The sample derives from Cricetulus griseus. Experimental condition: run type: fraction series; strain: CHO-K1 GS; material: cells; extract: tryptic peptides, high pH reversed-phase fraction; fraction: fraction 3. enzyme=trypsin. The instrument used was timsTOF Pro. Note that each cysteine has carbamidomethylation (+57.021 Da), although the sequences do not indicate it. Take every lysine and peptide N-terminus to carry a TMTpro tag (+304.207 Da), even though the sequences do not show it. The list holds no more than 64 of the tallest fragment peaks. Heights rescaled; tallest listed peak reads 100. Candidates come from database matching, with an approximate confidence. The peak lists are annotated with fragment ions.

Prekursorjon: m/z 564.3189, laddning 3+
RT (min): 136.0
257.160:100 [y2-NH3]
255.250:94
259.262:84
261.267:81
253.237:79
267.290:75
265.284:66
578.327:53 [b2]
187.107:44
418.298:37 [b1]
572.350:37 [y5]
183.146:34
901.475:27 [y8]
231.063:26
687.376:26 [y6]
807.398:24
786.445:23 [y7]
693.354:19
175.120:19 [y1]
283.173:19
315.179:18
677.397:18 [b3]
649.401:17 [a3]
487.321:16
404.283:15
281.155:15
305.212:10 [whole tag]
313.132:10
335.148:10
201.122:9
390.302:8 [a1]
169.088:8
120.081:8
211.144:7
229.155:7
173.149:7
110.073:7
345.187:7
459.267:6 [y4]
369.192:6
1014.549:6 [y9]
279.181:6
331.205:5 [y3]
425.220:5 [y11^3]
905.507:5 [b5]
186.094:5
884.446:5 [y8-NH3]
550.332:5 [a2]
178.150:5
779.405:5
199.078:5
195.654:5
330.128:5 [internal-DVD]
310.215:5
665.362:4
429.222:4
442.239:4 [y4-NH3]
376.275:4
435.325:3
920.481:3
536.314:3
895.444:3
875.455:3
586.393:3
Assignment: ICVLDVDLQGVR
Probability correct: 99%
Competing matches: -
PTMs: only the fixed ones
Molecular formula: C67[13C]7H128N18[15N]2O22S
Error: -3.5 ppm
Explained intensity: 33%
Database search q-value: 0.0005